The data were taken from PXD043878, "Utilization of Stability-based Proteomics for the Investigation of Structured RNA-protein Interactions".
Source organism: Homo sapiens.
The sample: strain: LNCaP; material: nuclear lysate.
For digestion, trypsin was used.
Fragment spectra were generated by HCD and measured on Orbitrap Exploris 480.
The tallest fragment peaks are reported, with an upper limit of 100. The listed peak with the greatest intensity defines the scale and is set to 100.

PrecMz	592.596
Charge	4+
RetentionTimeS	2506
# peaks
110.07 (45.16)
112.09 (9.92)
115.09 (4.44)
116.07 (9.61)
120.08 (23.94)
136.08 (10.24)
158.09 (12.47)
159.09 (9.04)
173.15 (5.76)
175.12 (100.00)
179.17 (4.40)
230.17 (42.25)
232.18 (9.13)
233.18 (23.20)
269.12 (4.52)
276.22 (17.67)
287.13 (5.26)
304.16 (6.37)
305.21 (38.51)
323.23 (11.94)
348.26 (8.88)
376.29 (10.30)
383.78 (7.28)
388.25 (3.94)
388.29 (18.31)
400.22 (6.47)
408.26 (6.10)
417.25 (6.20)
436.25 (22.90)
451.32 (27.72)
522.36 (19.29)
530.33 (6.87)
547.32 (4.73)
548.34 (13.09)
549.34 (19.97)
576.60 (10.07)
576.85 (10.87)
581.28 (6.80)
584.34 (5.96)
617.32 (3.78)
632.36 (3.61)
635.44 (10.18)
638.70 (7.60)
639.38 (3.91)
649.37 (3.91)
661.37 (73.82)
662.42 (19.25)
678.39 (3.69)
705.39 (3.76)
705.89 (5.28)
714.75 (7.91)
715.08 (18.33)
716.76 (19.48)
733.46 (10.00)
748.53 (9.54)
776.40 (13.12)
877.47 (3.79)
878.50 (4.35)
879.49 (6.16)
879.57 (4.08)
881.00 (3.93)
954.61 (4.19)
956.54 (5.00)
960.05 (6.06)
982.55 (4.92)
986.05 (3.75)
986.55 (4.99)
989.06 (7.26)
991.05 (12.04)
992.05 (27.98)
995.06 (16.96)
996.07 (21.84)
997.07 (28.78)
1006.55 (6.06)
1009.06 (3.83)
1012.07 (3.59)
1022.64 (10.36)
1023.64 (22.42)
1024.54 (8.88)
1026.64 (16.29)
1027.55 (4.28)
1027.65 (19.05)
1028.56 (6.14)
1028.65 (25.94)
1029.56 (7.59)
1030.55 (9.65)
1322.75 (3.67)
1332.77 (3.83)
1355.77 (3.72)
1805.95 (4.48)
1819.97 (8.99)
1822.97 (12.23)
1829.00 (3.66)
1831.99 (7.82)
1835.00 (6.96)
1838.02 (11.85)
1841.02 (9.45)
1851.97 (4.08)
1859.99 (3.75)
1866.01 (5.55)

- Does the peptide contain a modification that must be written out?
  Yes - a TMTpro tag on the N-terminus, oxidation on M1, a TMTpro tag on K2 and a TMTpro tag on K5.

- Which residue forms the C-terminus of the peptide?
  R = arginine.

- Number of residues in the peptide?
  Residue count: 11.

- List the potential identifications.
  [TMTpro]-M[Oxidation]K[TMTpro]QFK[TMTpro]DMLLER
Est. probability: 0.99

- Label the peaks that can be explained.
  112.09 = immonium R-NH3, 120.08 = immonium F, 158.09 = y1-NH3, 175.12 = y1, 287.13 = y2-NH3, 304.16 = y2, 305.21 = whole tag, 400.22 = y3-NH3, 417.25 = y3, 530.33 = y4, 576.60 = prec-CH4SO^4, 576.85 = prec-CH4SO^4 M+1, 639.38 = y10^3, 661.37 = y5, 678.39 = y8^2, 776.40 = y6, 1355.77 = y8